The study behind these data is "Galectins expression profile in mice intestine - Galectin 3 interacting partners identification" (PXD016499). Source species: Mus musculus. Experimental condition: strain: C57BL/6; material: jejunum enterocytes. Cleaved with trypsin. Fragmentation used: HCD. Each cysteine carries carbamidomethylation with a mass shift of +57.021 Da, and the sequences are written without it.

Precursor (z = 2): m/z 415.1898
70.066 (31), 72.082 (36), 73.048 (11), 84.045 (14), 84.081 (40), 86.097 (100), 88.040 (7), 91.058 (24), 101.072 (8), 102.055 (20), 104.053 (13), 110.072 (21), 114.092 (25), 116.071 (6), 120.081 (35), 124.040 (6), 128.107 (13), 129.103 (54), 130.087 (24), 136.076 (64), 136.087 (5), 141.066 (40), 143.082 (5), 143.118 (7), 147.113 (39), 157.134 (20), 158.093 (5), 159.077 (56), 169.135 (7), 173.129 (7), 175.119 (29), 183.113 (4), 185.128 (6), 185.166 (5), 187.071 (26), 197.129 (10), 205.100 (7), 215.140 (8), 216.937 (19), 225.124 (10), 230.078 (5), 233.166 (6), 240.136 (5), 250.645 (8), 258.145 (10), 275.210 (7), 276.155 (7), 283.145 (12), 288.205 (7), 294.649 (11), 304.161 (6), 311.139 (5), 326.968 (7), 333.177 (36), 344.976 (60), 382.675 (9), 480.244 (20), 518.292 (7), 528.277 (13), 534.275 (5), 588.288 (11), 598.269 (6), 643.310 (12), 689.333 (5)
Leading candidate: GEYFGEK [0.98]
PTMs: none
Share of listed intensity explained: 40%
Bonds covered: 5 of 6
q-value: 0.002
Species: Mus musculus
Observed mass: 828.365 Da
Order not shown by the fragments: G1-E2
Peak identities:
70.066 31 unknown
72.082 36 unknown
73.048 11 unknown
84.045 14 imm(E-H2O)
84.081 40 imm(K-NH3)
86.097 100 unknown
88.040 7 unknown
91.058 24 unknown
101.072 8 unknown
102.055 20 imm(E)
104.053 13 unknown
110.072 21 unknown
114.092 25 unknown
116.071 6 unknown
120.081 35 imm(F)
124.040 6 unknown
128.107 13 unknown
129.103 54 y1-H2O
130.087 24 y1-NH3
136.076 64 imm(Y)
136.087 5 unknown
141.066 40 unknown
143.082 5 unknown
143.118 7 unknown
147.113 39 y1
157.134 20 unknown
158.093 5 unknown
159.077 56 a2
169.135 7 unknown
173.129 7 unknown
175.119 29 unknown
183.113 4 unknown
185.128 6 unknown
185.166 5 unknown
187.071 26 b2
197.129 10 unknown
205.100 7 unknown
215.140 8 unknown
216.937 19 unknown
225.124 10 unknown
230.078 5 unknown
233.166 6 unknown
240.136 5 unknown
250.645 8 unknown
258.145 10 y2-H2O
275.210 7 unknown
276.155 7 y2
283.145 12 unknown
288.205 7 unknown
294.649 11 unknown
304.161 6 unknown
311.139 5 unknown
326.968 7 unknown
333.177 36 y3
344.976 60 unknown
382.675 9 unknown
480.244 20 y4
518.292 7 unknown
528.277 13 unknown
534.275 5 unknown
588.288 11 unknown
598.269 6 unknown
643.310 12 y5
689.333 5 unknown